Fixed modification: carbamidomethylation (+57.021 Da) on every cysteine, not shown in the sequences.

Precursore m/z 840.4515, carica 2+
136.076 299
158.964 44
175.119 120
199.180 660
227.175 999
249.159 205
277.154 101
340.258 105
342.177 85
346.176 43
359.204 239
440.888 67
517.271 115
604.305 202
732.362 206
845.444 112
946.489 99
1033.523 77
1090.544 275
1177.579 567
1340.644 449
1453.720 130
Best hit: LLIYSGSTLQSGTPSR
Conf.: secure
Modified residues: none; Calculated mass: 1678.8890 Da; Precursor error: -0.3 ppm; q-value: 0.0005; Precursor neutral mass: 1678.888 Da; Stretches of unproven order: G12-T13, P14-S15
Peak assignments: 227.175 [b(2)] | 199.180 [a(2)] | 1177.579 [y(12)] | 1340.644 [y(13)] | 136.076 [imm(Y)] | 1090.544 [y(11)] | 359.204 [y(3)] | 732.362 [y(7)] | 249.159 [internal IY-CO] | 604.305 [y(6)] | 1453.720 [y(14)] | 175.119 [y(1)] | 517.271 [y(5)] | 845.444 [y(8)] | 340.258 [b(3)] | 277.154 [internal IY] | 946.489 [y(9)] | 342.177 [y(3)-NH3] | 1033.523 [y(10)]

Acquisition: The specimen is from Rattus norvegicus. Scent marks, urine or clitoral gland extracts diluted in 25 mM ammonium bicarbonate, in-solution trypsin digestion; nanoLC C18 (50 cm) 3-40% acetonitrile gradient, Q Exactive or Q Exactive HF, DDA top-10 HCD, label-free quantification. Digestion protease: trypsin.